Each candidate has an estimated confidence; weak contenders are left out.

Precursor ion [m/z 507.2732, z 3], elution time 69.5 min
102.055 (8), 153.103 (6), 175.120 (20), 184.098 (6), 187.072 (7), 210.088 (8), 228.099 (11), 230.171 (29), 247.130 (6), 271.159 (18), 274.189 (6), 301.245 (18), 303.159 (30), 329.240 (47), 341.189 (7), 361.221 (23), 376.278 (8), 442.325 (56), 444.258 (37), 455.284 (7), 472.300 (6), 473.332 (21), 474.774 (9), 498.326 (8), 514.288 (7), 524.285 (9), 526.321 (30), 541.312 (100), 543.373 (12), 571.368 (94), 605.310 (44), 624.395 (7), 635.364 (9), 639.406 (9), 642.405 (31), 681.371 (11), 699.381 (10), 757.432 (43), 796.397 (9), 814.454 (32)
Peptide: (tmt)-VLEADGTPM(ox)SVR
Confidence in the match: firm
Formula: C61[13C]4H111N16[15N]O22S
Theoretical neutral mass: 1518.7915 Da
Mass error: +4.1 ppm
Matched intensity: 78%
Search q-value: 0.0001
Source protein: DUF1156 domain-containing protein (Dhaf_0638, B8FV57)
Location: 715-726
Precursor neutral mass: 1518.798 Da
What each peak is:
mz,ion
541.312,y5-CH4SO+
571.368,b3+
442.325,b2+
329.240,b1+
605.310,y5+
757.432,b5+
444.258,y4-CH4SO+
814.454,b6+
642.405,b4+
303.159,y5++
230.171,cleaved tag
361.221,y3+
175.120,y1+
301.245,a1+
271.159,y5-CH4SO++
543.373,a3+
699.381,y7-CH4SO+
102.055,Imm-E
624.395,b4-H2O+
187.072,int. AD
274.189,y2+

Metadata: The sample was taken from Desulfitobacterium hafniense DCB-2. The sample: strain: DCB-2; material: cells; extract: OFF-Gel peptide fraction; fraction: 01. For digestion, trypsin was used. Fragmentation by HCD; spectra measured on Orbitrap Fusion Lumos.